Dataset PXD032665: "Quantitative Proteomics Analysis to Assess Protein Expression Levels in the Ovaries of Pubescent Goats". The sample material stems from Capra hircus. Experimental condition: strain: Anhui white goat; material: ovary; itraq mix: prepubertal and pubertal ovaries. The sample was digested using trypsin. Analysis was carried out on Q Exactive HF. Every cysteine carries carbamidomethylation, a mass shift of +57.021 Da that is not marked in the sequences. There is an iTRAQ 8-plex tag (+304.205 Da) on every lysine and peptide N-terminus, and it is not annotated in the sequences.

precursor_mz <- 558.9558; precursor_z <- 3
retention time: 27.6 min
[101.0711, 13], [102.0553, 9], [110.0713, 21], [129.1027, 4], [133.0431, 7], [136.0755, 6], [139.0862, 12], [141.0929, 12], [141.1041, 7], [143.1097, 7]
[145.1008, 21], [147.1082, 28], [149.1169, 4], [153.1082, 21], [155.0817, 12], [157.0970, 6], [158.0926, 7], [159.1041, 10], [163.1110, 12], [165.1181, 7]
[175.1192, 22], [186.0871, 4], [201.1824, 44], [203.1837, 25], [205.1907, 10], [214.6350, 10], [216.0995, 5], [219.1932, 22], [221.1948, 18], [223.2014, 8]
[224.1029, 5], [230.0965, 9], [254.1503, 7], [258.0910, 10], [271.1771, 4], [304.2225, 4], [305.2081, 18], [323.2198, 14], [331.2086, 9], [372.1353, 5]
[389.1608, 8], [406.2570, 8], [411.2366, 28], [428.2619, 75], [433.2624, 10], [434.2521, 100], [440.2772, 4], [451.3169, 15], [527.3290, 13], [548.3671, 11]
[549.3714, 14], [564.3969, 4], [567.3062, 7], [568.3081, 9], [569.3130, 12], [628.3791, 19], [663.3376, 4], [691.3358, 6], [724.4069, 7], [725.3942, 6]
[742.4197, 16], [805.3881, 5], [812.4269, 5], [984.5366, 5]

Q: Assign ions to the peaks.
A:
| m/z | ion |
|---|---|
| 434.2521 | b1 |
| 428.2619 | y4 |
| 411.2366 | y4-17 |
| 175.1192 | y1 |
| 628.3791 | y6 |
| 742.4197 | y7 |
| 101.0711 | imm Q |
| 527.3290 | y5 |
| 214.6350 | y4^2+ |
| 331.2086 | y3 |
| 102.0553 | imm E |
| 406.2570 | a1 |
| 133.0431 | imm C(cam) |
| 724.4069 | y7-18 |
| 158.0926 | y1-17 |
| 254.1503 | int(VPG) |
| 691.3358 | b3 |
| 725.3942 | y7-17 |
| 805.3881 | b5 |
| 372.1353 | int(PCGG) |
| 663.3376 | a3 |

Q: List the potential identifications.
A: EPCGGQNTVPGVR, 99%

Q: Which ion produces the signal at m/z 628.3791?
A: What appears at m/z 628.3791 is y6, namely the last 6 residues (TVPGVR), charge 1+.

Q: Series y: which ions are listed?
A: y1, y3, y4, y5, y6 and y7.